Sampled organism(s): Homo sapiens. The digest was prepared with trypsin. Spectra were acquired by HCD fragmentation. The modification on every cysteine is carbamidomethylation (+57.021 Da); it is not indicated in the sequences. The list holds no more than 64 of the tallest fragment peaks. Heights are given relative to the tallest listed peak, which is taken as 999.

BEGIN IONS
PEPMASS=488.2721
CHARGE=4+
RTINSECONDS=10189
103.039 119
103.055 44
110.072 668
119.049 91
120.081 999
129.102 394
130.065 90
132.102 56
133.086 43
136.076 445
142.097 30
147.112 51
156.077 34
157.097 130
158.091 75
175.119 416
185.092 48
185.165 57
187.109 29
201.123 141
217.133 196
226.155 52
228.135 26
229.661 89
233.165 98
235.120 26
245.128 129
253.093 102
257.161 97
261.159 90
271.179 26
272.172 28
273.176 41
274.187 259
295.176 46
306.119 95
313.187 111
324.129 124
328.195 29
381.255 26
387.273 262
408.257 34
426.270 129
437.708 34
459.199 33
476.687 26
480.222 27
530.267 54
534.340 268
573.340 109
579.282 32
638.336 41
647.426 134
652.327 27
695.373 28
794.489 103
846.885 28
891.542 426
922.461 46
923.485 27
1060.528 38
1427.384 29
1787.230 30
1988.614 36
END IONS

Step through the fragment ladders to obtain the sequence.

Precursor: m/z 488.2721; charge: 4+; neutral mass: 1949.059 Da.

We read the y series from the C-terminus, starting from water plus a proton (19.018):
y1 175.119: +156.101 = R
y2 274.187: +99.068 = V
y3 387.273: +113.086 = L/I
y4 534.340: +147.067 = F
y5 647.426: +113.086 = L/I
y6 794.489: +147.063 = F
y7 891.542: +97.053 = P
From the final y ion to the whole peptide (MH+): 1058.52 = a gap of unknown composition

The b ladder begins at 1.007 (a proton) and is read from the N-terminus:
b2 185.092: +184.085 = a gap (could be P + S, in either order)
b3 313.187: +128.095 = K
b4 426.270: +113.083 = L/I
b5 573.340: +147.070 = F
b? 922.461: +349.121 = a gap of unknown composition

From b 922.461, y 891.542 and the neutral mass: 137.07 = H

From these steps alone: {184.085}KLF{349.121}HPFLFLVR. L = Leu or Ile.

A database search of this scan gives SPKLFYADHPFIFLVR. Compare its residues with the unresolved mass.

SP accounts for the 184.085 gap (calc. 184.085).
YAD accounts for the 349.121 gap (calc. 349.127).
Calculated mass 1949.056 Da; observed 1949.059 Da.

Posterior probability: 0.99
Interpreted peaks: 110.072 is Imm-H, 120.081 is Imm-F, 136.076 is Imm-Y, 157.097 is b(3)++, 158.091 is y(1)-NH3, 175.119 is y(1), 185.092 is b(2), 217.133 is internal PF-CO, 226.155 is internal PK, 233.165 is internal LF-CO, 235.120 is internal HP, 245.128 is internal PF, 253.093 is internal DH, 257.161 is y(2)-NH3, 261.159 is internal LF, 274.187 is y(2), 295.176 is b(3)-H2O, 313.187 is b(3), 324.129 is internal ADH, 387.273 is y(3), 408.257 is b(4)-H2O, 426.270 is b(4), 530.267 is b(9)++, 534.340 is y(4), 573.340 is b(5), 647.426 is y(5), 652.327 is b(11)++, 794.489 is y(6), 891.542 is y(7), 922.461 is b(8)